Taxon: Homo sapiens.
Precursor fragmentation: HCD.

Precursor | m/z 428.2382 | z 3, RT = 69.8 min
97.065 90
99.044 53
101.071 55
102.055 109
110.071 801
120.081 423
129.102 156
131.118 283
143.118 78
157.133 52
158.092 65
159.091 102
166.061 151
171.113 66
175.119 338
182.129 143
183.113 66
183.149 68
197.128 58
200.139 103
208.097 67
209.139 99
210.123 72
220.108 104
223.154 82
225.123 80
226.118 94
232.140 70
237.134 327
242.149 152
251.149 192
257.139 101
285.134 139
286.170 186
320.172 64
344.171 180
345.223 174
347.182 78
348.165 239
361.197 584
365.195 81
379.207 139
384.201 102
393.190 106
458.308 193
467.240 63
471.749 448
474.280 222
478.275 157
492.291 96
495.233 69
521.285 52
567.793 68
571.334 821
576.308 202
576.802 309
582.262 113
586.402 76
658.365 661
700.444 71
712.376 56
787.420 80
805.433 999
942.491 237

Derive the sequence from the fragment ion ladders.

Since the precursor at m/z 428.2382 has charge 3+, its neutral mass is 1281.693 Da.

Reading the y ions from the C-terminus, with water plus a proton (19.018) as the start:
y1 175.119: +156.101 = R
y2 361.197: +186.078 = W
y3 474.280: +113.083 = L/I
y4 571.334: +97.054 = P
y5 658.365: +87.031 = S
y6 805.433: +147.068 = F
y7 942.491: +137.058 = H
Delta (MH+ - last y): 340.21 = residues not identified by this step

b ladder, read from the N-terminal end, beginning with a proton (1.007):
b2 242.149: +241.142 = maybe L/I + Q; order not shown
b4 478.275: +236.126 = maybe H + V; order not shown
b6 712.376: +234.101 = maybe A + Y, or F + S, or H + P; order not shown

b 242.149 plus y 942.491 differs from the neutral mass plus two protons by 99.07 = V

These steps get as far as <241.142>VHFSPLWR, leaving the gaps open. Leu and Ile weigh the same, so both are written L.

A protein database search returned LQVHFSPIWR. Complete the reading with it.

241.142 Da is LQ, whose residues add up to 241.143.
Whole peptide: calculated 1281.698 Da, measured 1281.693.

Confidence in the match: 99%
Ion assignments: y6 at 805.433, y4 at 571.334, Imm-H at 110.071, y5 at 658.365, y2 at 361.197, y7²⁺ at 471.749, Imm-F at 120.081, y1 at 175.119, internal VH at 237.134, y9-NH3²⁺ at 576.802, y7 at 942.491, y3 at 474.280, y9-H2O²⁺ at 576.308, y4²⁺ at 286.170, y2-NH3 at 344.171, b4 at 478.275, b2 at 242.149, internal HF at 285.134, internal VHF at 384.201, Imm-W at 159.091, internal HF-CO at 257.139, internal VH-CO at 209.139, internal QVH at 365.195, y6-H2O at 787.420, b2-NH3 at 225.123, y1-NH3 at 158.092, b6 at 712.376, Imm-Q at 101.071, y8²⁺ at 521.285